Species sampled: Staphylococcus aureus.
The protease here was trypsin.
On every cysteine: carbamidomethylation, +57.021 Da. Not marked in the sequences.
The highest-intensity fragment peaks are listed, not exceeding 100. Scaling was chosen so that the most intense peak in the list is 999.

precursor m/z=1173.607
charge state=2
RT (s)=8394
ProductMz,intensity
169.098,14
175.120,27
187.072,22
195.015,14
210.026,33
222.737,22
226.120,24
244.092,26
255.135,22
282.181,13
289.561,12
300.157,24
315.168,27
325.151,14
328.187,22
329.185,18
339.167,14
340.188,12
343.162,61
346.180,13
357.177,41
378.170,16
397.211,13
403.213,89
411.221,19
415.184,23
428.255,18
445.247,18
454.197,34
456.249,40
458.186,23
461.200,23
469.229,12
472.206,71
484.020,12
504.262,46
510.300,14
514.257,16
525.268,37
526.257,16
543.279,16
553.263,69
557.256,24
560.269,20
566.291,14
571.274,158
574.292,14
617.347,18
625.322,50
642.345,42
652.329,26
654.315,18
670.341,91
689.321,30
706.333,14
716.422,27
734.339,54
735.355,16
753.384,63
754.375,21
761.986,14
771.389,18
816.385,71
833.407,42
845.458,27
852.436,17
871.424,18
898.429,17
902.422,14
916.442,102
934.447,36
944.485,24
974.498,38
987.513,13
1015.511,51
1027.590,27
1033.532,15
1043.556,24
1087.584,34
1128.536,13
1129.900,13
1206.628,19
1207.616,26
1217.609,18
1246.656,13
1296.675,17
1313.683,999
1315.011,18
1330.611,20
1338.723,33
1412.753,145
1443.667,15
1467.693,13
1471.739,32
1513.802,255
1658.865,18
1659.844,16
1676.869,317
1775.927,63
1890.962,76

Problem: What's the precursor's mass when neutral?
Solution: M = (m/z − 1.00728) × 2 = 2345.199 Da.

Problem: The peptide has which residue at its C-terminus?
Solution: Arginine (R).

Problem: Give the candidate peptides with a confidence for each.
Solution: VGGELDVYTVPELEEVLTPMR
Chance of being right: 90%

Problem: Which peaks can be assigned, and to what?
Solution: 1313.683 = y11, 1676.869 = y14, 1513.802 = y13, 571.274 = b6, 1412.753 = y12, 916.442 = b9-H2O, 670.341 = b7, 403.213 = y3, 1890.962 = y16, 553.263 = b6-H2O, 1775.927 = y15, 343.162 = b4, 1015.511 = b10-H2O, 504.262 = y4, 833.407 = b8, 642.345 = a7, 357.177 = internal GGEL, 456.249 = b5, 974.498 = y8, 934.447 = b9, 1087.584 = y9, 175.120 = y1, 315.168 = a4, 845.458 = y7, 716.422 = y6, 244.092 = internal GGE, 652.329 = b7-H2O, 300.157 = internal GEL, 415.184 = internal GELD, 187.072 = internal GE, 328.187 = internal LDV, 617.347 = y5, 428.255 = a5, 1658.865 = y14-H2O, 543.279 = a6, 378.170 = internal DVY, 1659.844 = y14-NH3, 1033.532 = b10, 325.151 = b4-H2O, 469.229 = internal PELE, 340.188 = internal PEL

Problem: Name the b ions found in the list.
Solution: b4, b5, b6, b7, b8, b9 and b10.

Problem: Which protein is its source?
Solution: Anti-sigma-B factor antagonist (rsbV, P66837), residues 18 to 38.

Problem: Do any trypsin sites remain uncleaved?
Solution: None.